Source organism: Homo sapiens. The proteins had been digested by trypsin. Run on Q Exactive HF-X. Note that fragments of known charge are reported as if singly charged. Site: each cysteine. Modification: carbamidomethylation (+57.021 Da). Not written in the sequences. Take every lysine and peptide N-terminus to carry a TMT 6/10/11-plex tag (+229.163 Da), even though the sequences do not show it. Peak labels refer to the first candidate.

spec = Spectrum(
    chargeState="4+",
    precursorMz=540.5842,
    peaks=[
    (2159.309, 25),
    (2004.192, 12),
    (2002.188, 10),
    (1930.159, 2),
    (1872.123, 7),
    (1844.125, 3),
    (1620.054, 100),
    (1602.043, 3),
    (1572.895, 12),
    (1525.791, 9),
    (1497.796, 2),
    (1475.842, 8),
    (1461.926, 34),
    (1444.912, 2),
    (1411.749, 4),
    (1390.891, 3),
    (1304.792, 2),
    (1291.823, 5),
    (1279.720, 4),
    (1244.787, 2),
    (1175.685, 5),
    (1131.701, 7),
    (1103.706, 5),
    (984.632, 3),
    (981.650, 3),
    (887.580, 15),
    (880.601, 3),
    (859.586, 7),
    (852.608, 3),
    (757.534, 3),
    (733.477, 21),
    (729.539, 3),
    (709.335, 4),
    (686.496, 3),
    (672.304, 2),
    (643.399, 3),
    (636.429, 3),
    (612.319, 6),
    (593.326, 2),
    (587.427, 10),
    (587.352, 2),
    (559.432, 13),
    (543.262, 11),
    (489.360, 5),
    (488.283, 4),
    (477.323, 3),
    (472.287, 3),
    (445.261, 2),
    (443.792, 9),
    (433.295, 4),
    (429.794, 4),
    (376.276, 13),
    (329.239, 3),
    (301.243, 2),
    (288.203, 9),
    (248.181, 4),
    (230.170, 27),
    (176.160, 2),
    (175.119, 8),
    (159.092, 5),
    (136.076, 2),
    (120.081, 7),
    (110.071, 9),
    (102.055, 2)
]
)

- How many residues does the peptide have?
  It contains 13 residues.

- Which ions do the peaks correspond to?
  175.119 is y1 +R; 288.203 is y2 +L; 1279.720 is y9; 1475.842 is y11 +PV; 1572.895 is y12 +P; 587.427 is b1 +K; 880.601 is b4 +PPV; 981.650 is b5 +T; 1872.123 is b11; 559.432 is a1; 852.608 is a4; 1844.125 is a11; 2159.309 is parent; 102.055 is immonium E; 120.081 is immonium F; 230.170 is whole tag

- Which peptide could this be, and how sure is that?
  KPPVTFAEKGELR (firm, 99%)